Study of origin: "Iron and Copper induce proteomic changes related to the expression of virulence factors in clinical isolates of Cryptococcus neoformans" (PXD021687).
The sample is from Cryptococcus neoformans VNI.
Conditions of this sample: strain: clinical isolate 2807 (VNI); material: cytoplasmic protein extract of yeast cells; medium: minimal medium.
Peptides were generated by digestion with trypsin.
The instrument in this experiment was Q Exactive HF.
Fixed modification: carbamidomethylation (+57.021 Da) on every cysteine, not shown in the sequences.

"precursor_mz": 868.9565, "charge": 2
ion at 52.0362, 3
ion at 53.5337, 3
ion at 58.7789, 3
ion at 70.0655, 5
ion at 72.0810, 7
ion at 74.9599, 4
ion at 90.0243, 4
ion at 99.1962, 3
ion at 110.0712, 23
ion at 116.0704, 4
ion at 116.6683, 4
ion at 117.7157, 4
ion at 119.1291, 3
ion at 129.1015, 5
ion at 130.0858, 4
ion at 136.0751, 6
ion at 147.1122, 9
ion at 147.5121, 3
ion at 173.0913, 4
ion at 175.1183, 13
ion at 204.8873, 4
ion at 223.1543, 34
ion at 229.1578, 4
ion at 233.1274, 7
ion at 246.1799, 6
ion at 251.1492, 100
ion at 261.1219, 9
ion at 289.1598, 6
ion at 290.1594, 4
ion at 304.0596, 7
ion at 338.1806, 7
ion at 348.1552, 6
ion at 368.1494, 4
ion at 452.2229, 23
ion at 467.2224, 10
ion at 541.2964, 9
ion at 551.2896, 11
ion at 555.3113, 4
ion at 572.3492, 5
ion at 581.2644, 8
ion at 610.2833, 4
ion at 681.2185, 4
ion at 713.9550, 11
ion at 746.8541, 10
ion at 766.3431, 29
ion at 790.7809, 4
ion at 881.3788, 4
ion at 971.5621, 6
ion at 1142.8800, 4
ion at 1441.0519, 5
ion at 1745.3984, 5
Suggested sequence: HLSENGQPPLLVYNR (prob. 0.99)
Modifications: none
Calculated monoisotopic mass: 1735.9006 Da
Error: -1.2 ppm
Explained intensity: 61%
Bonds covered: 9 of 14
From protein: 6-phosphogluconate dehydrogenase NADP-binding domain-containing protein (CNAG_01492, J9VTW1)
Residues: 73-87
Order taken from the database: H1-L2, G6-Q7, P8-L11
Ions assigned:
y1 +R: 175.12
y2 +N: 289.16
y3 +Y: 452.22
y4 +V: 551.29
y8: 971.56
b2 +HL: 251.15
b3 +S: 338.18
b4 +E: 467.22
b5 +N: 581.26
b7 +GQ: 766.34
a2: 223.15
imm(P): 70.07
imm(V): 72.08
imm(H): 110.07
imm(Y): 136.08